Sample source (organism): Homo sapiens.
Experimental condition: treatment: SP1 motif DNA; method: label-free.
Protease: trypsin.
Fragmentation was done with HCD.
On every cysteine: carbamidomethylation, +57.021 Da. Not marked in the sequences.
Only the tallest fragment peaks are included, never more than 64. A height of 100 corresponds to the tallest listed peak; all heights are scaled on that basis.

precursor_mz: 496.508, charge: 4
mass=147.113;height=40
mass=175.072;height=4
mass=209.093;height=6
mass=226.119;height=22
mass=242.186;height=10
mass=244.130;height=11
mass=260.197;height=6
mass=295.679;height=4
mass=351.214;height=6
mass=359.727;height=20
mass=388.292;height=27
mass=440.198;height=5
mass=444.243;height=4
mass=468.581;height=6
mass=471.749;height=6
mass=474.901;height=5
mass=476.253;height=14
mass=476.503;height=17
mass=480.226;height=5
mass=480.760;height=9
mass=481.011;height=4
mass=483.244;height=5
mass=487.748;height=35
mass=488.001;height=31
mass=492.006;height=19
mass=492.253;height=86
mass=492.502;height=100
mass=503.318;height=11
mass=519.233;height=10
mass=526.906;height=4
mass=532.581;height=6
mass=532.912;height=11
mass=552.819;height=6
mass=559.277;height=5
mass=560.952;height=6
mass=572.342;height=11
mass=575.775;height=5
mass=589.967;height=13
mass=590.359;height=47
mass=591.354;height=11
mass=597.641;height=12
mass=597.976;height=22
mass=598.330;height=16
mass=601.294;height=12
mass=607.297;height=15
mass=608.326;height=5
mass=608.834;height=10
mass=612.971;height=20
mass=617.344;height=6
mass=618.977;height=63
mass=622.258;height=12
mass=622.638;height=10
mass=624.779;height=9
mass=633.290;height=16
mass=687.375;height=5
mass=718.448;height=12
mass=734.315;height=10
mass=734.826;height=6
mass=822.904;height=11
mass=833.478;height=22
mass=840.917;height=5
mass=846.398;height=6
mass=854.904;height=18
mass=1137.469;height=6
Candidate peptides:
#1 KSSGM(+15.99)DKESALDKSDLKK (near certain)
Modified residues: oxidation on M5
Formula: C81H143N23O32S
Calculated monoisotopic mass: 1981.9990 Da
Cleavages seen: 14 of 17
From protein: Zinc finger protein 148 (ZNF148, Q9UQR1)
Residues: 323-340
Organism: Homo sapiens
Precursor neutral mass: 1982.003 Da
Order not shown by the fragments: G4-D6, S9-A10
Fragment ions:
147.113 y1
388.292 y3
503.318 y4
590.359 y5
295.679 y5++
718.448 y6
359.727 y6++
833.478 y7
552.819 y10++
617.344 y11++
560.952 y15+++
589.967 y16+++
618.977 y17+++
622.258 b6
440.198 b8++
519.233 b10++
575.775 b11++
633.290 b12++
532.581 b15+++
854.904 b16++
612.971 b17+++
572.342 y5-H2O
351.214 y6-NH3++
608.326 y11-H2O++
624.779 b12-NH3++
846.398 b16-NH3++
492.006 parent-H2O++++
492.253 parent-NH3++++
175.072 int SS
242.186 int LK
244.130 int DK
444.243 int LDKS
492.502 parent-NH3++++ M+1
532.912 b15+++ M+1